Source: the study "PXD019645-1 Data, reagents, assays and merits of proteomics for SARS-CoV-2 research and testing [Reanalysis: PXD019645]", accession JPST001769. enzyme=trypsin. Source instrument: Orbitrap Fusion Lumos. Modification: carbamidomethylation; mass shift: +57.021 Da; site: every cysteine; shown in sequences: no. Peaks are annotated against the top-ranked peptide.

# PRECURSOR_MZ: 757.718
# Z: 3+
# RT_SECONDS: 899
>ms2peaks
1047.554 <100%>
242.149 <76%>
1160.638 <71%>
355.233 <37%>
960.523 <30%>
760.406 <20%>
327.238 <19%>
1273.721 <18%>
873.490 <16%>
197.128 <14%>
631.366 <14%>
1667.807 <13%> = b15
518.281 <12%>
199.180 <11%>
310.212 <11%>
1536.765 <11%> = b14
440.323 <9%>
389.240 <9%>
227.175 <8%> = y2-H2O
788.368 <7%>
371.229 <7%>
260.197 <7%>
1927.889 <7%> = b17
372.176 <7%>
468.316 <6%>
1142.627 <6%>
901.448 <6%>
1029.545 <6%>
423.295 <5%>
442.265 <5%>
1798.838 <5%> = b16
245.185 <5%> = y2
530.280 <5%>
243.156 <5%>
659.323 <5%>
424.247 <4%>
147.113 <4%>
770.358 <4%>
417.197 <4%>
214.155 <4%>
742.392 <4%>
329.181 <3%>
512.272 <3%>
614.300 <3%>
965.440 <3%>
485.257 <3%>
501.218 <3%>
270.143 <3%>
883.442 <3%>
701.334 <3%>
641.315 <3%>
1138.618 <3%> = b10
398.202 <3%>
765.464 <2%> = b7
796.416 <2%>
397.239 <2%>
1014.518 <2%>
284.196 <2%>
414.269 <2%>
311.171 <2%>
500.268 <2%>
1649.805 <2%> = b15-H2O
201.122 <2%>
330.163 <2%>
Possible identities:
* VSSLLHKPEFPDGEMMEVLI (prob. 90%)
PTMs: none
Calculated monoisotopic mass: 2270.1327 Da
Bonds covered: 7 of 19
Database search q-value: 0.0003
Measured neutral mass: 2270.132 Da
Probably co-isolated: GALLLSSIELEELK [z=2] - 147.113: y1 | 242.149: b3 | 260.197: y2 | 355.233: b4 | 389.240: y3 | 468.316: b5 | 518.281: y4 | 631.366: y5 | 760.406: y6 | 873.490: y7 | 960.523: y8 | 1047.554: y9 | 1160.638: y10 | 1273.721: y11